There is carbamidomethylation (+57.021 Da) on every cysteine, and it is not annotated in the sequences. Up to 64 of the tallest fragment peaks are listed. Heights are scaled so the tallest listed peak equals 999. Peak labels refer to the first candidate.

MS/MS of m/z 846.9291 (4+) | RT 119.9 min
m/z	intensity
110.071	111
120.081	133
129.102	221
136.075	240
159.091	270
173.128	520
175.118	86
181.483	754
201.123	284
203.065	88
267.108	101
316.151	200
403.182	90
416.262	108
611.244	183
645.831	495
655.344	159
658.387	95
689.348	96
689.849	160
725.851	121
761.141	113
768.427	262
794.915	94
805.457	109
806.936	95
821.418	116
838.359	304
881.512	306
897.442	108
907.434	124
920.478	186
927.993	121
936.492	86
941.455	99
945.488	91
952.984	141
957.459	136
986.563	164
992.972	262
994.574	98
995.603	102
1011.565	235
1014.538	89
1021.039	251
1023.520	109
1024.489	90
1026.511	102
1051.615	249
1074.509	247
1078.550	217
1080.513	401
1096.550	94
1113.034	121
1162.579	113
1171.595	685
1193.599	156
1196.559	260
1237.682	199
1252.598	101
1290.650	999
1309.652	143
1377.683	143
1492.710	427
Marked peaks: y4 at 611.244, y7 +VLI at 936.492, y8 +S at 1023.520, y16^2 at 957.459, y17^2 +A at 992.972, y18^2 +Y at 1074.509, y21^2 +LGW at 1252.598, b6 at 655.344, b7 +L at 768.427, b8 +I at 881.512, b10 +LG at 1051.615, b11 +W at 1237.682, b15-NH3^2 at 806.936, immonium H at 110.071, immonium Y at 136.075, immonium W at 159.091
What it could be: {"KVSPNELILGWYATGHDITEHSVLIHEYY": "90%"}
Modifications: none; Molecular formula: C157H230N38O46; Calculated monoisotopic mass: 3383.6826 Da; Precursor error: +1.4 ppm; Intensity explained: 23%; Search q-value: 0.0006; From protein: Eukaryotic translation initiation factor 3 subunit F (EIF3F, O00303)

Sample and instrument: Taxonomy: Homo sapiens. Enzyme: trypsin. Instrument used: Orbitrap Eclipse.